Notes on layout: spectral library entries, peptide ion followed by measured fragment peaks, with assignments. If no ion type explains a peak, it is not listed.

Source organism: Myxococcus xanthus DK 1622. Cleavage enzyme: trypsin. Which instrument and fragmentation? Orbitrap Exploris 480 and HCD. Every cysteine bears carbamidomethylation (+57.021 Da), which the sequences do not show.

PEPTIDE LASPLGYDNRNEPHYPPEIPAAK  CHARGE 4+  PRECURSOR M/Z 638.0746
268.165 10 int. PLG
272.159 16 b3
363.210 13 y7 2+
386.240 28 y4
411.741 70 y8 2+
437.236 13 int. PPEI
570.283 13 y20 4+
570.532 17 y20 4+ isotope
578.300 8 y15 3+
592.292 10 b11-H2O 2+
610.328 23 y11 2+
690.001 23 y18 3+
690.336 32 y18 3+ isotope
725.426 20 y7
727.689 11 y19 3+
760.045 39 y20 3+
760.380 62 y20 3+ isotope
789.064 50 y21 3+
789.395 100 y21 3+ isotope
812.721 18 y22 3+
822.472 94 y8
985.518 15 y9
1034.493 15 y18 2+
ID confidence: 99%

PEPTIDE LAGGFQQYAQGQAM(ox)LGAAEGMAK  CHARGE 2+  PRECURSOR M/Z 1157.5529
257.124 10 int. QQ
333.155 15 int. GFQ
406.212 46 y4
418.244 17 a5
446.238 12 b5
461.212 13 int. GFQQ
535.247 28 y5
557.278 8 b6-NH3
574.300 26 b6
606.292 41 y6
677.327 17 y7
685.330 10 b7-NH3
702.360 31 b7
734.347 57 y8
837.420 10 a8
847.433 43 y9
865.420 37 b8
934.935 9 y18 2+
936.452 26 b9
994.470 34 y10
1001.505 16 y11-CH4SO
1047.482 9 b10-NH3
1064.514 21 b10
1065.512 62 y11
1125.557 10 precursor-CH4SO 2+
1149.034 19 precursor-NH3 2+
1193.571 15 y12
1249.591 11 b12
1250.588 100 y13
1314.648 7 y14-CH4SO
1315.650 11 y14-CH4SO isotope
1320.631 8 b13
1321.634 10 b13 isotope
1361.610 20 y14-NH3
1378.642 45 y14
1449.687 72 y15
1467.661 10 b14
1548.755 13 y16-CH4SO
1549.759 17 y16-CH4SO isotope
1612.744 45 y16
1723.790 10 y17-NH3
1740.817 26 y17
ID confidence: 99%

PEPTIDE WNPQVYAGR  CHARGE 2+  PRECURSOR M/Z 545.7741
273.136 2 a2
284.103 37 b2-NH3
301.129 15 b2
303.179 5 y3
325.190 4 int. PQV
347.191 3 y6 2+
381.159 3 b3-NH3
387.202 7 y7-NH3 2+
395.714 55 y7 2+
466.239 16 y4
537.272 7 precursor-NH3 2+
565.310 23 y5
676.354 4 y6-NH3
693.371 14 y6
773.408 3 y7-NH3
790.421 100 y7
887.446 2 y8-NH3
904.471 9 y8
ID confidence: 99%

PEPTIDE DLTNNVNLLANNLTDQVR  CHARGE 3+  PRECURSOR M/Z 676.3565
274.187 6 y2
328.161 6 int. NNV
330.138 5 int. TNN
366.205 5 y6 2+
402.250 25 y3
412.256 5 int. NLLA
517.273 29 y4
541.231 7 b5-NH3
618.321 100 y5
657.323 15 b6
731.404 36 y6
753.362 7 b7-H2O
754.335 13 b7-NH3
771.370 12 b7
828.417 16 y7-NH3
845.450 25 y7
866.445 9 b8-H2O
867.420 22 b8-NH3
884.442 31 b8
942.474 15 y8-NH3
959.488 39 y8
979.504 6 b9-H2O
997.525 7 b9
1013.492 29 y9-NH3
1030.523 50 y9
1068.563 9 b10
1126.585 7 y10-NH3
1143.612 19 y10
1370.753 6 y12
ID confidence: 99%

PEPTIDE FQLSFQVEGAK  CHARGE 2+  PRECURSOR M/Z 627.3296
259.108 22 b2-NH3
275.172 7 y3
276.135 82 b2
372.194 2 b3-NH3
389.221 7 b3
404.215 11 y4
458.238 3 b4-H2O
476.252 5 b4
503.284 12 y5
544.790 14 y10-H2O 2+
613.333 2 y6-H2O
614.317 3 y6-NH3
618.819 7 precursor-NH3 2+
631.343 7 y6
778.409 17 y7
865.442 62 y8
960.520 4 y9-H2O
961.508 4 y9-NH3
978.526 100 y9
1089.565 12 y10-NH3
1106.580 4 y10
ID confidence: 99%